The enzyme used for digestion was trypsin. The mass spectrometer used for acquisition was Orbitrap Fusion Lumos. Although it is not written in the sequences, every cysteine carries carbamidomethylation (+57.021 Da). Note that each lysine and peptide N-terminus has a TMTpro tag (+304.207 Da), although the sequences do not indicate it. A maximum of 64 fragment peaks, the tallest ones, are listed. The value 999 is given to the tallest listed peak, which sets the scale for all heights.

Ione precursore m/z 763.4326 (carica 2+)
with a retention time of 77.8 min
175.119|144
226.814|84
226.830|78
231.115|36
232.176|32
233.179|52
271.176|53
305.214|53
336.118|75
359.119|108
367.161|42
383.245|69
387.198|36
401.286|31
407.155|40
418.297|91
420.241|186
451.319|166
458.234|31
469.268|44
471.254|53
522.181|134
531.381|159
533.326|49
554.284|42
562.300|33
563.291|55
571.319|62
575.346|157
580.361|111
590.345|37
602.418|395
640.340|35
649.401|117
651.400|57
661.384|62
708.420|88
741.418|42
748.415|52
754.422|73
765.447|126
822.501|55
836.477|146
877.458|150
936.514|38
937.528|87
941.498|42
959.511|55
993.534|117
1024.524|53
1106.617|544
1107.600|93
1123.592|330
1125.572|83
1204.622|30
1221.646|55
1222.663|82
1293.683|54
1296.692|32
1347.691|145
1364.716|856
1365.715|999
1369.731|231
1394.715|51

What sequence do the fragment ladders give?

A neutral mass of 1524.851 Da follows from the precursor at m/z 763.4326 with charge 2+.

The y ladder begins at 19.018 (water plus a proton) and is read from the C-terminus:
y1 175.119: +156.101 = R
y3 401.286: +226.167 = perhaps L/I + L/I
y5 649.401: +248.115 = a gap that fits F + T (order open)
y 936.514: +287.113 = a gap that fits T + W (order open)
y 993.534: +57.020 = G
y 1106.617: +113.083 = L/I
From the last y ion to the whole peptide (MH+): 419.24 = D with the terminal +304.21

In the b series, reading runs from the N-terminus and begins at a proton (1.007):
b1 420.241: +419.234 = D with the terminal +304.21
b2 533.326: +113.085 = L/I
b3 590.345: +57.019 = G
b4 661.384: +71.039 = A
b5 748.415: +87.031 = S
b6 877.458: +129.043 = E
b7 1024.524: +147.066 = F
b8 1125.572: +101.048 = T
(MH+ - H2O) less the final b ion: 382.28 = a gap that this step does not resolve

That gives DLGASEFT[226.167]R; these steps do not settle the rest. L is written for L/I.

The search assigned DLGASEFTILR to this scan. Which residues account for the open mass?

226.167 = IL (calculated 226.168)
Peptide mass: 1524.847 Da (calculated).

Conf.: confident
Fragment assignments:
| m/z | ion |
|---|---|
| 175.12 | y1 |
| 271.18 | y2-NH3 |
| 305.21 | tag ion |
| 401.29 | y3 |
| 420.24 | b1 |
| 533.33 | b2 |
| 590.35 | b3 |
| 649.40 | y5 |
| 661.38 | b4 |
| 748.42 | b5 |
| 754.42 | parent-H2O^2 |
| 877.46 | b6 |
| 936.51 | y8 |
| 993.53 | y9 |
| 1024.52 | b7 |
| 1106.62 | y10 |
| 1125.57 | b8 |
Probably mixed in: IIAYGDADVMVAGGAEK (3+), giving y1 451.32, b2 531.38, y2 580.36, b3 602.42, y3 651.40, y4 708.42, b5 822.50, y6 836.48, b6 937.53, b8 1123.59, b9 1222.66